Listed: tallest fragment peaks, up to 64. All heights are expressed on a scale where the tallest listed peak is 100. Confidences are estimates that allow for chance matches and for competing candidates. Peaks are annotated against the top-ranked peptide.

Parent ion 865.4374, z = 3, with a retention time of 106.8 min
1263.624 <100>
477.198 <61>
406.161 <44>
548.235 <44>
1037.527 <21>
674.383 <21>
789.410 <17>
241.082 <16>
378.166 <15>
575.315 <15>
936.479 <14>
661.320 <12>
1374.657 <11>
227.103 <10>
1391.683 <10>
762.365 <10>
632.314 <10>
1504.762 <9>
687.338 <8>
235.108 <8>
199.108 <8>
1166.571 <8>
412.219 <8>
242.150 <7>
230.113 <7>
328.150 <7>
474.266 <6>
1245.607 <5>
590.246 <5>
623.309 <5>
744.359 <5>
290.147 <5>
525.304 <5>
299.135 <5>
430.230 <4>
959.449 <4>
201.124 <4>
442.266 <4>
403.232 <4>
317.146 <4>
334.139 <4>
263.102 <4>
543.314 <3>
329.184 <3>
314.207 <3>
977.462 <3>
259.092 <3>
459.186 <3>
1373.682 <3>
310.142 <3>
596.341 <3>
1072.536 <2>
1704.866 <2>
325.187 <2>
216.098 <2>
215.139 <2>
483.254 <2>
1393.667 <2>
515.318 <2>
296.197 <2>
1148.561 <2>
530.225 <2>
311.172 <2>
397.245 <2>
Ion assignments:
y2+ 290.147
y3+ 403.232
y4+ 474.266
y5+ 575.315
y6+ 674.383
y7+ 789.410
y8+ 936.479
y9+ 1037.527
y10+ 1166.571
y11+ 1263.624
y11++ 632.314
y12+ 1391.683
y13+ 1504.762
y15+ 1704.866
b2+ 259.092
b3+ 406.161
b4+ 477.198
b5+ 548.235
b6+ 661.320
b7+ 762.365
b9+ 977.462
y6-NH3++ 329.184
y10-H2O+ 1148.561
y11-H2O+ 1245.607
y11-H2O++ 623.309
y12-NH3+ 1374.657
y12-H2O++ 687.338
b2-H2O+ 241.082
b4-H2O+ 459.186
b5-H2O+ 530.225
b7-H2O+ 744.359
b9-H2O+ 959.449
b10-H2O+ 1072.536
a3+ 378.166
internal PE-CO 199.108
internal SL 201.124
internal LT 215.139
internal QS 216.098
internal PE 227.103
internal TQ 230.113
internal DF-CO 235.108
internal LQ 242.150
internal DF 263.102
internal SLL-H2O 296.197
internal TQS-H2O 299.135
internal PET-H2O 310.142
internal SLL 314.207
internal TQS 317.146
internal PET 328.150
internal DFA 334.139
internal LTQS 430.230
internal QSLL 442.266
internal PETFD 590.246
Top hit: (+42.01)-TDFAALTQSLLQPETFDVTALDR, 0.99
Modifications: acetylation on the N-terminus
Error: -0.3 ppm
Bonds covered: 20 of 22
Protein match: Exportin-1 (PTTT1_LOCUS33300, A0A8J9X6S1)
Residues: 2-24
Organism: Phaeodactylum tricornutum
Measured neutral mass: 2593.290 Da

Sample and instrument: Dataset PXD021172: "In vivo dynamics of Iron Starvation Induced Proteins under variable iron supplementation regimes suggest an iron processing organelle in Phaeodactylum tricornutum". Sample source (organism): Phaeodactylum tricornutum. The sample: material: cells. Enzyme used for proteolysis: trypsin. MS instrument: Q Exactive Plus.